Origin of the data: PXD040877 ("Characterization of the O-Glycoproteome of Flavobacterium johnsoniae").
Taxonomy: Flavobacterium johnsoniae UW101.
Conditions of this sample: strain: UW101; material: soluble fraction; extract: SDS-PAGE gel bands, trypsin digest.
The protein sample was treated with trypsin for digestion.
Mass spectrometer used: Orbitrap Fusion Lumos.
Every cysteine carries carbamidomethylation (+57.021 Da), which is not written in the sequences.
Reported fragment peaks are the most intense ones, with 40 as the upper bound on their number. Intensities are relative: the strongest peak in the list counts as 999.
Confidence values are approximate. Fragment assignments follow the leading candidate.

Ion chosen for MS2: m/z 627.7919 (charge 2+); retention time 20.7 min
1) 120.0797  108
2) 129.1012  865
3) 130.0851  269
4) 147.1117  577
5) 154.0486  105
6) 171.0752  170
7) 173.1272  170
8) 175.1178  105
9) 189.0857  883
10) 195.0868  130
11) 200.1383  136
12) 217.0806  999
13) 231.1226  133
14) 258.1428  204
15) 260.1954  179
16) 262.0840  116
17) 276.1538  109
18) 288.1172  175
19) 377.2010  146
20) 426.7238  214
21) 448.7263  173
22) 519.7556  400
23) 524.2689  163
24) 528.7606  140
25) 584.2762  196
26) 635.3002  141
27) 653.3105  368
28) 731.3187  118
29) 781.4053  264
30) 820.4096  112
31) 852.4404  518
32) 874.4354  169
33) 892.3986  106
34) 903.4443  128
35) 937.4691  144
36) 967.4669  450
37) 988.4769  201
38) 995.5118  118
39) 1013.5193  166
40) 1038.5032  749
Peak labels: 120.0797 imm(F); 129.1012 y1-H2O; 130.0851 y1-NH3; 147.1117 y1; 189.0857 a2; 200.1383 AK internal; 217.0806 b2; 258.1428 y2-H2O; 276.1538 y2; 288.1172 b3; 377.2010 y3; 426.7238 y7^2; 519.7556 y9^2; 524.2689 y4; 584.2762 y10^2; 635.3002 y5-H2O; 653.3105 y5; 731.3187 b7; 781.4053 y6; 852.4404 y7; 967.4669 y8; 1038.5032 y9
Candidate: SEAN(deam)AKEFTEK, probability 99%
Mods: deamidation on N4; Calculated mass: 1253.5776 Da; Explained intensity: 76%; Bond coverage: 10 of 10; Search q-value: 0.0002; Taxon: Flavobacterium johnsoniae; Observed mass: 1253.569 Da; Order not shown by the fragments: none